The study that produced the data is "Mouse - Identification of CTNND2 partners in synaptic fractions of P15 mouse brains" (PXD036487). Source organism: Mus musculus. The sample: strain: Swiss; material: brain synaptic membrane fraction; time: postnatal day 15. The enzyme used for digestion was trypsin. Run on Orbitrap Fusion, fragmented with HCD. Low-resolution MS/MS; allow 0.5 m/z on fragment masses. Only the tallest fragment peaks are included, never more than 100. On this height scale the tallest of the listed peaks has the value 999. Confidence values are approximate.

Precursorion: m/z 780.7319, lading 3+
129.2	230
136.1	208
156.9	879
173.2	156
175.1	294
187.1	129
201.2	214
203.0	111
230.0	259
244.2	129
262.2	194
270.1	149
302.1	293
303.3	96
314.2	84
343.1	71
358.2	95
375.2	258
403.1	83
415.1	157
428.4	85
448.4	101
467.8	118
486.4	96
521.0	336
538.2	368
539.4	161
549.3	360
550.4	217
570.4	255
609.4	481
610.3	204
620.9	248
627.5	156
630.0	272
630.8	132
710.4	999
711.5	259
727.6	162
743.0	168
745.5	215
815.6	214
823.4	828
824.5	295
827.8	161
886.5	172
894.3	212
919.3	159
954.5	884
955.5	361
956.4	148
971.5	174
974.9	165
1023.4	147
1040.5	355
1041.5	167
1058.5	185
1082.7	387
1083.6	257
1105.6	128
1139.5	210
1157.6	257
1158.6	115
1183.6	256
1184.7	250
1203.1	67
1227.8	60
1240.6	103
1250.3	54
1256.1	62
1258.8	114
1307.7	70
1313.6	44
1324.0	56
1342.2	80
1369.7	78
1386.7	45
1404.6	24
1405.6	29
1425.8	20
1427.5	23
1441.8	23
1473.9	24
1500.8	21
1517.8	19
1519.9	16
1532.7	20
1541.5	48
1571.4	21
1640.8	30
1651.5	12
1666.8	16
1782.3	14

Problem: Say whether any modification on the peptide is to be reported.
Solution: No modification to report.

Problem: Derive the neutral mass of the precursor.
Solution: Evaluating 3 × (m/z − 1.00728) gives 2339.174 Da.

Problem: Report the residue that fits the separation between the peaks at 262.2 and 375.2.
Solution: Between the peaks lies a gap of 113.0, matching leucine or isoleucine (L/I), for which the residue mass is 113.1.

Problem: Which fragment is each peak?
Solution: 175.1 [y1 +R], 262.2 [y2 +S], 375.2 [y3 +L], 538.2 [y4 +Y], 609.4 [y5 +A], 710.4 [y6 +T], 823.4 [y7 +L], 954.5 [y8 +M], 1082.7 [y9 +Q], 1183.6 [y10 +T], 1369.7 [y12 +SV], 203.0 [b2 +SD], 302.1 [b3 +V], 415.1 [b4 +L], 745.5 [b7 +KDS], 971.5 [b9 +PE], 486.4 [b9++], 1058.5 [b10 +S], 1157.6 [b11 +V], 630.0 [b12++ +T], 1386.7 [b13 +Q], 1517.8 [b14 +M], 244.2 [y2-H2O], 358.2 [y3-NH3], 521.0 [b10-H2O++], 570.4 [b11-H2O++], 1240.6 [b12-H2O], 620.9 [b12-H2O++], 1500.8 [b14-NH3], 974.9 [b18-NH3++ or b18-H2O++], 1040.5 [b19++ or b10-H2O], 136.1 [Imm-Y], 539.4 [y4 13C], 610.3 [y5 13C], 711.5 [y6 13C], 824.5 [y7 13C], 955.5 [y8 13C], 1158.6 [b11 13C]

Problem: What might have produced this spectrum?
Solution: SDVLKDSPESVTQMLTAYLSR
Estimated confidence: 0.99
Other possibilities: -

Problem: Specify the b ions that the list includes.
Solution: b2, b3, b4, b7, b9, b10, b11, b12, b13 and b14.

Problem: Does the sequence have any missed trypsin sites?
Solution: 1 altogether: after K5.